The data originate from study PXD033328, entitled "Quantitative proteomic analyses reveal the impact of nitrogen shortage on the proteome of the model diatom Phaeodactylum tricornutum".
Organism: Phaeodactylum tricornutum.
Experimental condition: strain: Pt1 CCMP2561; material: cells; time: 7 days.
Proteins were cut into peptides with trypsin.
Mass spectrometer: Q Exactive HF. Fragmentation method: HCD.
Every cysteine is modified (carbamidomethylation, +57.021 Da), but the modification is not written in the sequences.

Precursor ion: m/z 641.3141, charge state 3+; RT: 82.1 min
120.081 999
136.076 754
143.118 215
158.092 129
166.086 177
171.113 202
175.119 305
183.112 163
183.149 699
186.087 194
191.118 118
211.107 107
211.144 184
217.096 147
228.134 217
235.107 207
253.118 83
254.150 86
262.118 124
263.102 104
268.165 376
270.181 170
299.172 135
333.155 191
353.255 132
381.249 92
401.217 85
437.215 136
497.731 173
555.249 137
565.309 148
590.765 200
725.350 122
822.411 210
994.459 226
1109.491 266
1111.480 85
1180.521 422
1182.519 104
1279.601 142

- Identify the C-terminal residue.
  Residue: arginine (R).

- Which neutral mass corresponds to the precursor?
  Applying (m/z − 1.00728) × 3 yields 1920.920 Da.

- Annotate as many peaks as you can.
    175.12 y(1)
  437.22 y(3)
  565.31 y(4)
  822.41 y(6)
  994.46 y(8)
  497.73 y(8) 2+
  1109.49 y(9)
  555.25 y(9) 2+
  1180.52 y(10)
  590.77 y(10) 2+
  1279.60 y(11)
  725.35 y(13) 2+
  263.10 b(2)
  158.09 y(1)-NH3
  235.11 a(2)
  143.12 int LG-CO
  171.11 int LG
  183.15 int PL-CO
  211.14 int PL
  268.17 int PLG
  270.18 int GLV
  381.25 int PLGL
  120.08 immonium F

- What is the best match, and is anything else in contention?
  FDPLGLVADGDQEKFDR [near certain, 99%]

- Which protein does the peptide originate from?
  Fucoxanthin-chlorophyll a-c binding protein C, chloroplastic (FCPC, Q08586), residues 46 to 62 (not unique: other genes encoding it, 7).

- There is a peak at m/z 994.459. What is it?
  The peak at m/z 994.459 belongs to y(8), i.e. the last 8 residues (GDQEKFDR), charge 1+.